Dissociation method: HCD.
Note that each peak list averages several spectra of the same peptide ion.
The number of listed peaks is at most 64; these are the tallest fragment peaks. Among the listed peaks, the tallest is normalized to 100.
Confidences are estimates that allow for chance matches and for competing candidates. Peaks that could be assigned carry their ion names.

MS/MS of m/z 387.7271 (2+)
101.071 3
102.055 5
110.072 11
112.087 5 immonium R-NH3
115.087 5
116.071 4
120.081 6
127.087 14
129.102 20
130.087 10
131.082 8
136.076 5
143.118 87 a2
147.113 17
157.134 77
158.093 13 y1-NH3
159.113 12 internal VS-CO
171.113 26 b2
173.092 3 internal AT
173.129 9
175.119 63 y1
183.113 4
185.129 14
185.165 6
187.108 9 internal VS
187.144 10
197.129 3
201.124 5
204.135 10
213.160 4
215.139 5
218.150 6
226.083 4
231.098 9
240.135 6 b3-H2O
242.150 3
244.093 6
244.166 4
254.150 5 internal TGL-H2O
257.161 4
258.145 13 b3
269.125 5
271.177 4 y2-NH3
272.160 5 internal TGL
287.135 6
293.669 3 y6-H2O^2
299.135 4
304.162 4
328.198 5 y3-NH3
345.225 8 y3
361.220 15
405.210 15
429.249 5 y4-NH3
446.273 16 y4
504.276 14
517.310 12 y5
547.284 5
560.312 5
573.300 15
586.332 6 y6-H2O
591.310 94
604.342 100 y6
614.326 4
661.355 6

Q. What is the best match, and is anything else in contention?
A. AVSATGLR, probability 99%